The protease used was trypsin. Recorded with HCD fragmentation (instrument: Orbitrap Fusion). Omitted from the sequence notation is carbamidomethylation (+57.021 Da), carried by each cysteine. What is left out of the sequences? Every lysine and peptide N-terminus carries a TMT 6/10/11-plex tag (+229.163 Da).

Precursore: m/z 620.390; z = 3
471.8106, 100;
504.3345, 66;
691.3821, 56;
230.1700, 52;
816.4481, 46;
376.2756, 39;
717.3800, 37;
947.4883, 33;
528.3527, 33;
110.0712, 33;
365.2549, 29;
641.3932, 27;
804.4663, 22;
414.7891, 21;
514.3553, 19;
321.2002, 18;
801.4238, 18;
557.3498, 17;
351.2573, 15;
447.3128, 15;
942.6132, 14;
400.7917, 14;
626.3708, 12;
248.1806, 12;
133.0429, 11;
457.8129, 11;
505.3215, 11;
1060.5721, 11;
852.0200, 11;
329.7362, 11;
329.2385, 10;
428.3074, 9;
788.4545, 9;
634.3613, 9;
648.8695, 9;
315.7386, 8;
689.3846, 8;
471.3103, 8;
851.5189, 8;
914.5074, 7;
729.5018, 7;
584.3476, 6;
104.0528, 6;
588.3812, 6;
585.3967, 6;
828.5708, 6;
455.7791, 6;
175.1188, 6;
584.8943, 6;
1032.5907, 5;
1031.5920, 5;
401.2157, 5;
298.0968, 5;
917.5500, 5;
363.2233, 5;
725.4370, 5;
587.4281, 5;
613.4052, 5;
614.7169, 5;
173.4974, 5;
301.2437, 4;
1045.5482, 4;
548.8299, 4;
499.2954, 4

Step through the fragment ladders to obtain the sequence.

Precursor m/z 620.390 at 3+ works out to 1858.148 Da neutral mass.

y ladder (C-terminus first), start = water + proton (19.018):
y1 376.2756: +357.2578 = K(+229.16)
y2 505.3215: +129.0459 = E
y3 634.3613: +129.0398 = E
y4 691.3821: +57.0208 = G
y5 804.4663: +113.0842 = L/I
y6 917.5500: +113.0837 = L/I
y7 1031.5920: +114.0420 = N
Delta (MH+ - last y): 827.56 = a stretch that the mass alone does not identify

b series (read from the N-terminus; start 1.007, a proton):
b1 587.4281: +586.4208 = K(+229.16) with the terminal +229.16
b3 729.5018: +142.0737 = perhaps A + A
b4 828.5708: +99.0690 = V
b5 942.6132: +114.0424 = N

These steps get as far as K{142.0737}VNLLGEEK, leaving the gaps open. L is written for L/I.

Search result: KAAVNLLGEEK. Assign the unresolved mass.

AA accounts for the 142.0737 gap (calc. 142.074).
Total: 1858.150 Da calculated, 1858.148 Da from the precursor.

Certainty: very high, 99%
Annotation: 230.17 -> tag ion, 329.74 -> b2++, 365.25 -> b3++, 376.28 -> y1, 414.79 -> b4++, 471.81 -> b5++, 505.32 -> y2, 528.35 -> b6++, 584.89 -> b7++, 585.40 -> b7++ M+1, 587.43 -> b1, 613.41 -> b8++, 614.72 -> p-NH3+++, 634.36 -> y3, 691.38 -> y4, 729.50 -> b3, 804.47 -> y5, 828.57 -> b4, 917.55 -> y6, 942.61 -> b5, 1031.59 -> y7, 1032.59 -> y7 M+1
Further peaks fit a co-eluting peptide: VVECVMLCHGAK/3 at m/z 621.00, with 428.31 -> b2, 447.31 -> y2, 504.33 -> y3, 557.35 -> b3, 641.39 -> y4, 717.38 -> b4, 801.42 -> y5, 816.45 -> b5, 914.51 -> y6, 947.49 -> b6, 1045.55 -> y7, 1060.57 -> b7